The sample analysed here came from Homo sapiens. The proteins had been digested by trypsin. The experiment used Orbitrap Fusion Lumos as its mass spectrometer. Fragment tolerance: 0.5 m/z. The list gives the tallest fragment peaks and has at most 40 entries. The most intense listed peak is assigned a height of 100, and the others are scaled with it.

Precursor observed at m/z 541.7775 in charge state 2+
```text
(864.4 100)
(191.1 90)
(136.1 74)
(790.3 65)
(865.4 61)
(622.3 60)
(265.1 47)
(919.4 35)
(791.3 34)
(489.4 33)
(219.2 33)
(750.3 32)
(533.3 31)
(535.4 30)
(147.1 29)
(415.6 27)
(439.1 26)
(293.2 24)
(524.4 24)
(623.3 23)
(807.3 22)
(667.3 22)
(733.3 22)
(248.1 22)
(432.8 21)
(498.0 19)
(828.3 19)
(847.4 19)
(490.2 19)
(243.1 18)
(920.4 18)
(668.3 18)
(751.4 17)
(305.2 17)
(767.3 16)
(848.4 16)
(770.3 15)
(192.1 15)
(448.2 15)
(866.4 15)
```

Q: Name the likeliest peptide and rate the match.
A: AFNQSSSLTK
Assignment confidence: 95%
Next best: n/a

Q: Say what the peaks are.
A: y1 (147.1), y2 (248.1), y4 (448.2), y5 (535.4), y6 (622.3), y7 (750.3), y8 (864.4), y8^2 (432.8), b2 (219.2), y7-NH3 (733.3), y8-NH3 (847.4), b9-NH3 (919.4), a2 (191.1), a3 (305.2), y6 13C (623.3), y7 13C (751.4), y8 13C (865.4), b9-NH3 13C (920.4)